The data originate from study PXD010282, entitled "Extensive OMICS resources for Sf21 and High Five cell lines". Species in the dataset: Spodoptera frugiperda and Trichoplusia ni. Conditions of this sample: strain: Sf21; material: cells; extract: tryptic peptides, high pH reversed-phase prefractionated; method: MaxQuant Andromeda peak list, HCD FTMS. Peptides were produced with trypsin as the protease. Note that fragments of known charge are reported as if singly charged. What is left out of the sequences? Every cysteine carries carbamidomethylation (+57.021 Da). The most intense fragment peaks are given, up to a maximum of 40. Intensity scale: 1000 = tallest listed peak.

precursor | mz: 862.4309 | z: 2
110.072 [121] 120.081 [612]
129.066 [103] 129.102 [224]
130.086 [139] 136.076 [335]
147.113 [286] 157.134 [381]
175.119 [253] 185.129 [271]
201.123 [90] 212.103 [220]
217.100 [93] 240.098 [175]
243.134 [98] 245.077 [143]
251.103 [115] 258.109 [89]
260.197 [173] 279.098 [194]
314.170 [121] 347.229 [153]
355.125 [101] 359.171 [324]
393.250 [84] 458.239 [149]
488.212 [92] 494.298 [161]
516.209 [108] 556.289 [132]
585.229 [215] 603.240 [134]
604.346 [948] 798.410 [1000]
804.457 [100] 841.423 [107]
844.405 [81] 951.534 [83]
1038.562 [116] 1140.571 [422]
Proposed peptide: ALEQDESFTVPNFVK
Match probability: 99%
Mods: none
Calculated monoisotopic mass: 1722.8465 Da
Explained intensity: 44%
Backbone bonds with an ion: 8 of 14
Organism: Spodoptera frugiperda
Peptide ends: one end was not made by the enzyme
Order not shown by the fragments: A1-L2, Q4-E6, T9-V10, P11-N12, F13-V14
Peak identities: {"immonium F": 120.08, "y(1)-H2O": 129.10, "y(1)-NH3": 130.09, "y(1)": 147.11, "a(2)": 157.13, "b(2)": 185.13, "b(3)": 314.17, "internal PNF": 359.17, "y(3)": 393.25, "internal VPNF": 458.24, "y(5)": 604.35, "y(7)": 804.46, "y(8)": 951.53, "y(9)": 1038.56}